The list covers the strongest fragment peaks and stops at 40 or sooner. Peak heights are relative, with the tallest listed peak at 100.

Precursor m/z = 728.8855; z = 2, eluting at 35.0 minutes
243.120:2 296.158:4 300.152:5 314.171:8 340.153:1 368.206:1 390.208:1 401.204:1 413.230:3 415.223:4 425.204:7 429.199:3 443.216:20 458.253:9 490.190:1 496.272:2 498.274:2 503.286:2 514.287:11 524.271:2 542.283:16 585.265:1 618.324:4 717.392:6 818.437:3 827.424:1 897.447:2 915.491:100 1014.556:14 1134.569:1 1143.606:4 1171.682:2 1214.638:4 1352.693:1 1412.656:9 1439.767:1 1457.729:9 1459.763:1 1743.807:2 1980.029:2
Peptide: ELAEVPTVDIQSR
Assignment confidence: 0.99
Runners-up: none found
Modified residues: none
Precursor error: -0.3 ppm
Explained intensity: 79%
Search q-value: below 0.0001
Source protein: TonB-linked outer membrane protein, SusC/RagA family (BKM63_14205, A0A1J7BSJ3)
Protein positions: 262-274
Organism: Flavobacterium johnsoniae
Neutral mass: 1455.756 Da
Order not shown by the fragments: E1-L2, Q11-R13
Interpreted peaks:
390.21 → y3
503.29 → y4
618.32 → y5
717.39 → y6
818.44 → y7
915.49 → y8
458.25 → y8^2
1014.56 → y9
1143.61 → y10
1214.64 → y11
314.17 → b3
443.22 → b4
542.28 → b5
401.20 → y7-NH3^2
296.16 → b3-H2O
425.20 → b4-H2O
524.27 → b5-H2O
514.29 → a5

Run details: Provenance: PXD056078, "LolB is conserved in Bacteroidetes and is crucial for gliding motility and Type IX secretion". Sample species: Flavobacterium johnsoniae. The protease used was trypsin. Tandem mass spectra were obtained on timsTOF Pro.